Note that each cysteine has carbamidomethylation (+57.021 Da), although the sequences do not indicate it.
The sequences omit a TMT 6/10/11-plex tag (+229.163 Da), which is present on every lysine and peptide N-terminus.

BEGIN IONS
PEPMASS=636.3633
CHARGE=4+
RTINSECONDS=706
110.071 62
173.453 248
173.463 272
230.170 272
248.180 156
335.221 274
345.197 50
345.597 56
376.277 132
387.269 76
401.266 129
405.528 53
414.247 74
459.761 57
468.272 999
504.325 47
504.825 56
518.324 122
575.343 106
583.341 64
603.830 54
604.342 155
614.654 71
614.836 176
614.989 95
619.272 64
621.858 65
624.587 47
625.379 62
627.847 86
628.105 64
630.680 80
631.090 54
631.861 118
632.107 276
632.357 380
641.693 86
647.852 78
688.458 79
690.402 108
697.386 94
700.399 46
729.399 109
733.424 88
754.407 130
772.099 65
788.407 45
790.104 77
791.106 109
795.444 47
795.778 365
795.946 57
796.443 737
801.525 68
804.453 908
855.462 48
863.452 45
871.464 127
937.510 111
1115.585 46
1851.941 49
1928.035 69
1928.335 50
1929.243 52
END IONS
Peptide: DVKPHNVMIDHEHRK (0.99)
Formula: C103[13C]12H187N30[15N]3O29S; Calculated mass: 2541.4207 Da; Matched intensity: 53%; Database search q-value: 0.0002; Stretches of unproven order: P4-H5, I9-D10, H11-E12, H13-R14
Fragment assignments: 110.071 = imm H; 230.170 = whole tag; 335.221 = y(3)(2+); 345.197 = b(1); 376.277 = y(1); 401.266 = b(3)(2+); 459.761 = y(5)-NH3(2+); 468.272 = y(5)(2+); 518.324 = b(5)(2+); 575.343 = b(6)(2+); 631.861 = p-H2O(4+); 632.107 = p-NH3(4+); 632.357 = p-NH3(4+)+i; 647.852 = y(8)(2+); 690.402 = b(8)(2+); 697.386 = y(9)(2+); 700.399 = y(13)(3+); 733.424 = y(14)(3+); 754.407 = y(10)(2+); 795.444 = b(10)-H2O(2+); 795.946 = b(10)-NH3(2+); 801.525 = b(3); 804.453 = b(10)(2+); 871.464 = y(12)(2+); 937.510 = b(12)(2+)

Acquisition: The material is from Homo sapiens. The sample: material: sperm from semen; clinical group: normal. Protease: trypsin. Run on Orbitrap Fusion, fragmented with HCD.